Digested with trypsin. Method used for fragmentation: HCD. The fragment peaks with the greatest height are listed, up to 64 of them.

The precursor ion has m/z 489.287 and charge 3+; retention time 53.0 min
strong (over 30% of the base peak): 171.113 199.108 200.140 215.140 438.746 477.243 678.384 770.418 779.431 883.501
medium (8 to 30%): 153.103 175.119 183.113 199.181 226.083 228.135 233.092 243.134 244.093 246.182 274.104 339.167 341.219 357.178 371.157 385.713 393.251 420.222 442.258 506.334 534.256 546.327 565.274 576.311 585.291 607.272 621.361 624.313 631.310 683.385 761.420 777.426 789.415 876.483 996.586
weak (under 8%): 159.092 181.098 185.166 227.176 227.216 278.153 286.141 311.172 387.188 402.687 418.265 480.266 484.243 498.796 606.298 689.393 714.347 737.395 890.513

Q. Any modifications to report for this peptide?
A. No, none to report.

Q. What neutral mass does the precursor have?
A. 1464.839 Da, from (m/z − 1.00728) × 3.

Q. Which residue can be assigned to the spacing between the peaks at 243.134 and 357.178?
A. Taking the difference yields 114.044, in agreement with asparagine (N), residue mass 114.043.

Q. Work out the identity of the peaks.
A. a(2) = 215.140, b(2) = 243.134, b(3)-H2O = 339.167, int(NLL) = 341.219, b(3) = 357.178, y(7)^2 = 385.713, y(4) = 418.265, y(8)^2 = 442.258, y(9)^2 = 498.796, y(5) = 546.327, y(6) = 683.385, y(7) = 770.418, y(8) = 883.501, y(9) = 996.586

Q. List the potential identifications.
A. IENLLISHQGTIK
Confidence: 99%
Likely interfering peptide: TPTGDLFVK [z=2] - b(2) = 199.108, y(2) = 246.182, y(3) = 393.251, y(4) = 506.334, b(6) = 585.291, y(5) = 621.361, y(6) = 678.384, y(7) = 779.431, y(8) = 876.483